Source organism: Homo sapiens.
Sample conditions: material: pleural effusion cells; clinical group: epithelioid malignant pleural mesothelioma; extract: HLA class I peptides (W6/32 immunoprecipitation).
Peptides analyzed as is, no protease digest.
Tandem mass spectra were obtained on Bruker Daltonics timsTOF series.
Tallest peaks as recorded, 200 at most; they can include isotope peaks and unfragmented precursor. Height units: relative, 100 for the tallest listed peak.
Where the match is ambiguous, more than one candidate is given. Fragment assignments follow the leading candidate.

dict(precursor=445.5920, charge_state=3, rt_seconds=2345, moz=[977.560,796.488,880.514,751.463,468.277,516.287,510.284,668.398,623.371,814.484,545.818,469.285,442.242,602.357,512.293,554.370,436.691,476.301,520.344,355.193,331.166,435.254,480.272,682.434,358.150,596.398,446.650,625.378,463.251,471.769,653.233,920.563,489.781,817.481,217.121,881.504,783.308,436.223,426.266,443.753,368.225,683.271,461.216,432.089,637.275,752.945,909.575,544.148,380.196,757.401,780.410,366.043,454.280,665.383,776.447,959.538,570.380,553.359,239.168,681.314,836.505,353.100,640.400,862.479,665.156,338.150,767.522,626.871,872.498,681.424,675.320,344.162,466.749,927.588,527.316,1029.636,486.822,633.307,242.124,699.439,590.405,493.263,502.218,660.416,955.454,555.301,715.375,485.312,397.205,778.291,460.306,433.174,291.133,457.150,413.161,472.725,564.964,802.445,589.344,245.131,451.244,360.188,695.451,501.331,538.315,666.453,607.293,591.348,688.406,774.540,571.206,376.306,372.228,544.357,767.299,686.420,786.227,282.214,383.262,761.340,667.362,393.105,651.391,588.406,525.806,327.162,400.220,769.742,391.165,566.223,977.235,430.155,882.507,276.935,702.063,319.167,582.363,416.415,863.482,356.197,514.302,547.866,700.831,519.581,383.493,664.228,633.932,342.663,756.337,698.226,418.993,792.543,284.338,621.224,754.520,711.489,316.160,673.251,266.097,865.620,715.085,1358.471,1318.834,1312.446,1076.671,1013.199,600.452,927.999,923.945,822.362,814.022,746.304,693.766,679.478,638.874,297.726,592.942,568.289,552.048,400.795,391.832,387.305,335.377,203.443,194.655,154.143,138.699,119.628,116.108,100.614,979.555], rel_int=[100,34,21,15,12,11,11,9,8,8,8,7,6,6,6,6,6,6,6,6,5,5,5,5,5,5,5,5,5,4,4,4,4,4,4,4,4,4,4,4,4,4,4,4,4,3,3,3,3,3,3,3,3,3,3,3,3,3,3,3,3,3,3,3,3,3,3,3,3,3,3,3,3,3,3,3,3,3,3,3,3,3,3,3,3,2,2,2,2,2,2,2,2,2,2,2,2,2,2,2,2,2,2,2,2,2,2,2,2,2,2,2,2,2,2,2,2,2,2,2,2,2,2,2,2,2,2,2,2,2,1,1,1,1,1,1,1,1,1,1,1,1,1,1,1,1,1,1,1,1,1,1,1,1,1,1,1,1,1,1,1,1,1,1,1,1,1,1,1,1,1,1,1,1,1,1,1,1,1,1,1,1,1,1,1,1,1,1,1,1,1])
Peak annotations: y3 +SKY 397.205; y4 +I 510.284; y5 +L 623.371; y6 +K 751.463; y7 +E 880.514; y8 +P 977.560; y9++ +L 545.818; y10++ +L 602.357; b2 +ML 245.131; y4-NH3 493.263; y7-H2O 862.479; y8-H2O 959.538; y8-H2O++ 480.272; b8-H2O 920.563; internal-PEK 355.193; internal-LPEK 468.277; internal-PEKLIS 668.398; internal-PEK isotope 356.197; internal-LPEK isotope 469.285; y7-H2O isotope 863.482; y7 isotope 881.504; y7 2nd isotope 882.507
Top candidate: MLLPEKLISKY (99%)
Calculated monoisotopic mass: 1333.7679 Da
Mass error: -10.3 ppm
Backbone bonds with an ion: 8 of 10
Organism: Homo sapiens
Stretches of unproven order: S9-Y11